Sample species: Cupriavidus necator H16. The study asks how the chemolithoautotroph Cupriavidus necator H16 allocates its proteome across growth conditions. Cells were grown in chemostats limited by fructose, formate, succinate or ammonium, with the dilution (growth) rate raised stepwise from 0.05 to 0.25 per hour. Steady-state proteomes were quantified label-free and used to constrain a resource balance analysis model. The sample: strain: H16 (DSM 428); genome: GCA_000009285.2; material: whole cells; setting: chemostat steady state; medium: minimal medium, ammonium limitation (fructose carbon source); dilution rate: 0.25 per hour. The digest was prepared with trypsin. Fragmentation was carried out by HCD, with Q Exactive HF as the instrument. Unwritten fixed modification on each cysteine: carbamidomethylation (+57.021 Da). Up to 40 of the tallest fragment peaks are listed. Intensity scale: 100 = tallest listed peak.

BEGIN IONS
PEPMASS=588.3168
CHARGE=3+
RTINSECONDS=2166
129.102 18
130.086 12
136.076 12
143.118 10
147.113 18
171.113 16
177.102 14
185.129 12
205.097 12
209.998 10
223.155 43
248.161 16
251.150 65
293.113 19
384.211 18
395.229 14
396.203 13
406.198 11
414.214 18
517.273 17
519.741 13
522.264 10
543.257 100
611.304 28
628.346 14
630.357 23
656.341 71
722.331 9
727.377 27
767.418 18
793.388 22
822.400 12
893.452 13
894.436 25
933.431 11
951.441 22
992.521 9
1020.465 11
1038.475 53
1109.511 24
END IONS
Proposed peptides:
#1 GFVNHAGVTLHIDNLR (prob. 90%)
Modified residues: none; Elemental formula: C78H123N25O22; Theoretical neutral mass: 1761.9275 Da; Error: +0.6 ppm; Matched intensity: 12%; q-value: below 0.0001; Protein match: Imidazoleglycerol-phosphate dehydratase (hisB, Q0K689); Location: 140-155; Measured neutral mass: 1761.929 Da; Order not fixed by the main ion series: G1-F2, V3-L10, D13-R16
Peak labels:
  630.357 y5
  767.418 y6
  384.211 y6^2+
  517.273 y4
  177.102 a2
  205.097 b2